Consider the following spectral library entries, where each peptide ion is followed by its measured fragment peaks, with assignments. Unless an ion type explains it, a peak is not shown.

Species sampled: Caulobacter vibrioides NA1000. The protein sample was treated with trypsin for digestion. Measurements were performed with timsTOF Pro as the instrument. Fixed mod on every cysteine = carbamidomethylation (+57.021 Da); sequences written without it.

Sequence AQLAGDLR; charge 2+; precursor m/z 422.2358
200.10 3 b2
271.17 12 y2-NH3
288.20 40 y2
313.19 5 b3
386.20 4 y3-NH3
443.22 6 y4-NH3
460.25 25 y4
531.29 69 y5
627.35 5 y6-NH3
644.37 100 y6
755.40 18 y7-NH3
Conf.: 0.98

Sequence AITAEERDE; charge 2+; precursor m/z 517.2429
268.16 9 b3-H2O
339.20 10 b4-H2O
374.66 5 y6++
419.18 9 y3
530.22 5 y4-H2O
548.23 55 y4
659.26 13 y5-H2O
677.27 66 y5
748.31 100 y6
831.35 7 y7-H2O
849.36 13 y7
Conf.: 0.99